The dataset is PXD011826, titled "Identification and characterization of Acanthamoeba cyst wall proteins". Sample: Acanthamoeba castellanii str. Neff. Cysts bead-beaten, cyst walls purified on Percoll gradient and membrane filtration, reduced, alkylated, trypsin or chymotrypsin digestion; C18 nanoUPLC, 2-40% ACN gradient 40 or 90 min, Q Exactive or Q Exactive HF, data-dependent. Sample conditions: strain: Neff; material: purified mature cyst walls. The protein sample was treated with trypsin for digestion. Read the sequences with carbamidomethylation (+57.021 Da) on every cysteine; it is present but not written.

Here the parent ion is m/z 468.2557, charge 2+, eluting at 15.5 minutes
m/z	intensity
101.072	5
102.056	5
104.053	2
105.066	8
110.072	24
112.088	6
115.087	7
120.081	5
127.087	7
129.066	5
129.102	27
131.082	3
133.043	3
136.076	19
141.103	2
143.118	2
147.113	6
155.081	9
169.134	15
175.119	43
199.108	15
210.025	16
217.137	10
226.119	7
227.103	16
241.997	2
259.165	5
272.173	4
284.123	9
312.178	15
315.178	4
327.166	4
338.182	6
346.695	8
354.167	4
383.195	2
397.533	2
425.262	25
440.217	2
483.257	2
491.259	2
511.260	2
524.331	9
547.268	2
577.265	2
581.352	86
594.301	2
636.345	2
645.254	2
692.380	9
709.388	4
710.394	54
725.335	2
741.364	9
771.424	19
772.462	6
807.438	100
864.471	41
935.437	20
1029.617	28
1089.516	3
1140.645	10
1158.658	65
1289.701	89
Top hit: AGPEGVIHR
Assignment confidence: 70%
Could also be: AGPEGVLHR (25%)
Mass alone cannot separate the I and L versions.
Peaks accounted for, assuming the first: 101.072 a2 | 102.056 imm. E | 110.072 imm. H | 112.088 imm. R-NH3 | 127.087 GP-CO internal | 129.066 b2 | 155.081 GP internal | 175.119 y1 | 199.108 PE-CO internal | 226.119 b3 | 227.103 PE internal | 284.123 GPE internal | 312.178 y2 | 346.695 y6-H2O 2+ | 383.195 PEGV internal | 425.262 y3 | 524.331 y4 | 581.352 y5 | 692.380 y6-H2O | 710.394 y6 | 864.471 y8